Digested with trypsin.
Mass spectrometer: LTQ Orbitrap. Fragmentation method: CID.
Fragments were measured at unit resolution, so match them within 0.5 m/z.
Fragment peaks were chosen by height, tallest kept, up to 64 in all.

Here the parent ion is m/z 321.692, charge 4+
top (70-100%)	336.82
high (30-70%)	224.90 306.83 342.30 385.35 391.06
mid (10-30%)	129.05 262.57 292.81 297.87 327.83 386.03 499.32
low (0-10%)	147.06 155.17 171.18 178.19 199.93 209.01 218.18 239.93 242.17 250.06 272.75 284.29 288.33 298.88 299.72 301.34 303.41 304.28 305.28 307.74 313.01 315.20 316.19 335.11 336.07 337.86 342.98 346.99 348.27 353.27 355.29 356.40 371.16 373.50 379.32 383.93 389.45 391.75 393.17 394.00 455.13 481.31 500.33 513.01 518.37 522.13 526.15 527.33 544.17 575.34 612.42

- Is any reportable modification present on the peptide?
  No, none to report.

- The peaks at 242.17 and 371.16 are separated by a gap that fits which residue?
  That is a gap of 128.99, so it matches glutamate (E) (residue mass 129.04).

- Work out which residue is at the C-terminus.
  It is lysine (K).

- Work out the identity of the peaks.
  {"y1": 147.06, "y2": 218.18, "y5": 575.34, "y6²⁺": 336.82, "y6³⁺": 224.90, "y7³⁺": 262.57, "y10³⁺": 391.06, "b2": 242.17, "b3": 371.16, "b4": 499.32, "b5": 612.42, "b5²⁺": 306.83, "y1-H2O": 129.05, "b4-H2O": 481.31, "b5-H2O²⁺": 297.87}

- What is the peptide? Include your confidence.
  - IKEKLPGYHAK (99%)

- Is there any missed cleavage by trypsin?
  Yes: after K2 and K4 (2 in all).

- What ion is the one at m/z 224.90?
  m/z 224.90 is identified as y6³⁺, representing the last 6 residues (PGYHAK), charge 3+.